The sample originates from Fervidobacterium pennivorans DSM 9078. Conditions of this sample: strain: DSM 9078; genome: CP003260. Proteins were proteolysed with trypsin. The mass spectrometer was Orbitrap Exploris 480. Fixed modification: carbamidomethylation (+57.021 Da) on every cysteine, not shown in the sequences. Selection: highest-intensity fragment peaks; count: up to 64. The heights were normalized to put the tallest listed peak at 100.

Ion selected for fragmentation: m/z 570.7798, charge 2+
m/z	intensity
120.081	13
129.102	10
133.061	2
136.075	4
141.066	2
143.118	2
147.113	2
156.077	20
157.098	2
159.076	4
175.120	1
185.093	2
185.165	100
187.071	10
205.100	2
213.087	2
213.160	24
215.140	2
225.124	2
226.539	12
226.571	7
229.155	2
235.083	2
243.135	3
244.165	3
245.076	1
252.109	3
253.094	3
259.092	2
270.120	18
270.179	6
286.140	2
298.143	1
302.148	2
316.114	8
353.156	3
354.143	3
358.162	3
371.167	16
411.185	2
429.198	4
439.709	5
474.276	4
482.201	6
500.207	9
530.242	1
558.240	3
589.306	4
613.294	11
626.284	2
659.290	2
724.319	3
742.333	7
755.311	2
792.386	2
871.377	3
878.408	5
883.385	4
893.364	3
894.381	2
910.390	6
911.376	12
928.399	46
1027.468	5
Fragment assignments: {"156.08": "y1 +H", "270.12": "y2 +N", "371.17": "y3 +T", "500.21": "y4 +E", "613.29": "y5 +L", "742.33": "y6 +E", "871.38": "y7 +E", "928.40": "y8 +G", "1027.47": "y9 +V", "213.16": "b2 +LV", "270.18": "b3 +G", "252.11": "y2-18", "253.09": "y2-17", "353.16": "y3-18", "354.14": "y3-17", "482.20": "y4-18", "298.14": "y5-18^2+", "724.32": "y6-18", "910.39": "y8-18", "911.38": "y8-17", "185.17": "a2", "129.10": "int(VG-28)", "157.10": "int(VG)", "159.08": "int(GE-28)", "187.07": "int(GE)", "215.14": "int(EL-28)", "225.12": "int(EL-18)", "243.14": "int(EL)", "259.09": "int(EE)", "286.14": "int(VGE)", "316.11": "int(GEE)", "429.20": "int(GEEL)"}
Best hit: LVGEELETNH [firm, 99%]
Error: -0.7 ppm
Explained intensity: 77%
Cleavages seen: 9 of 9
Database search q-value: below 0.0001
Protein: Response regulator with CheY-like receiver domain and winged-helix DNA-binding domain (Ferpe_0988, H9UC55)
Protein positions: 220-229
Species: Fervidobacterium pennivorans
Precursor neutral mass: 1139.545 Da